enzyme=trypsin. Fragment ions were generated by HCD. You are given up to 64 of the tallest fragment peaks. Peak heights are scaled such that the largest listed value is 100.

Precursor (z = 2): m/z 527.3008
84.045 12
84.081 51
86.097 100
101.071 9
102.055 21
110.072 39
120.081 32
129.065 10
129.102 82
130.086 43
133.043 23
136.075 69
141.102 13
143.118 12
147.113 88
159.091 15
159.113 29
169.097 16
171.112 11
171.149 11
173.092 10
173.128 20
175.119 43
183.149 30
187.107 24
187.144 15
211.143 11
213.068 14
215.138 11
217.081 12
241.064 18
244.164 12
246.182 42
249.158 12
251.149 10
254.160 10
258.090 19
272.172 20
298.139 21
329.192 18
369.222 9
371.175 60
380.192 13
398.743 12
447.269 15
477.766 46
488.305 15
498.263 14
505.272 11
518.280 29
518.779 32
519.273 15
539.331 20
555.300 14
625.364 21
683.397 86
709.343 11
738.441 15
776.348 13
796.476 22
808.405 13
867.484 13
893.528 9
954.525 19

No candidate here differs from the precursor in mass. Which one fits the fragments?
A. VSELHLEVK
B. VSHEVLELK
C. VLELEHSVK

Option: A; peptide: VSELHLEVK. b and y ions matched in the spectrum: 10 for A, 5 for B and 5 for C.

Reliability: 0.99
Peak labels: 84.045 -> immonium E-H2O, 84.081 -> immonium K-NH3, 86.097 -> immonium L/I, 102.055 -> immonium E, 110.072 -> immonium H, 129.102 -> y1-H2O, 130.086 -> y1-NH3, 147.113 -> y1, 159.113 -> a2, 169.097 -> b2-H2O, 187.107 -> b2, 246.182 -> y2, 298.139 -> b3-H2O, 380.192 -> int(ELH), 477.766 -> y8^2, 488.305 -> y4, 518.779 -> precursor-NH3^2, 625.364 -> y5, 738.441 -> y6, 808.405 -> b7, 867.484 -> y7, 954.525 -> y8